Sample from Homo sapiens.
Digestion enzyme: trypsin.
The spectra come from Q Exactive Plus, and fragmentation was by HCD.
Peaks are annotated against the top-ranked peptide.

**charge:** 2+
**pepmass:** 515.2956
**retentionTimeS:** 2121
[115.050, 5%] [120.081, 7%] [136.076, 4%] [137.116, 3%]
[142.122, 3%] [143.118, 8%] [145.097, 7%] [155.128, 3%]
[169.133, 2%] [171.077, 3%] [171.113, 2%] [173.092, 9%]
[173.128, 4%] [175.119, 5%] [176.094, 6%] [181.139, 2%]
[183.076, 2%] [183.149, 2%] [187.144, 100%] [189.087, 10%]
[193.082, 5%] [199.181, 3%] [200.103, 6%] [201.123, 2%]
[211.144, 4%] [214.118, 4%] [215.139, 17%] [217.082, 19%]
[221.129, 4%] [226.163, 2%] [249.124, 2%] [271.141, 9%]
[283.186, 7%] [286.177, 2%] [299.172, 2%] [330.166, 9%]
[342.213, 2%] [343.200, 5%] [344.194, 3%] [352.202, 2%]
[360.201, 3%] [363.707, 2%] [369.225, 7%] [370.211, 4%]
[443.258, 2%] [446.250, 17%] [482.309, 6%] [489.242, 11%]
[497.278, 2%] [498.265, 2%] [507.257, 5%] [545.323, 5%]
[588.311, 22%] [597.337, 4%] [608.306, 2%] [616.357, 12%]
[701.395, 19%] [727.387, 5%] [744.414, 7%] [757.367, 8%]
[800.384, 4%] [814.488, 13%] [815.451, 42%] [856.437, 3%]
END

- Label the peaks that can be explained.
  y1 +K[Label:13C(6)15N(2)] 155.128; y2 +A 226.163; y3 +G 283.186; y4 +Y 446.250; y5 +V 545.323; y6 +A 616.357; y7 +Q 744.414; y8 +A 815.451; b2 +TI 215.139; b3 +A 286.177; y1-H2O 137.116; y7-NH3 727.387; a2 187.144; internal AV-CO 143.118; internal AV 171.113; internal AQ 200.103; internal AQA 271.141; internal QAV 299.172; internal AQAV 370.211; imm(Y) 136.076

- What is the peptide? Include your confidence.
  1. TIAQAVYGAK[Label:13C(6)15N(2)]	0.99

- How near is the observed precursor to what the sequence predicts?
  Theoretical m/z = 515.2946, thus error = +2.0 ppm.

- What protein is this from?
  Monofunctional C1-tetrahydrofolate synthase, mitochondrial (MTHFD1L, Q6UB35), residues 871 to 880.

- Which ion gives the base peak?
  mz=187.144; ion=a2; description=the first 2 residues (TI), charge 1+, minus CO

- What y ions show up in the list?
  y1, y2, y3, y4, y5, y6, y7 and y8.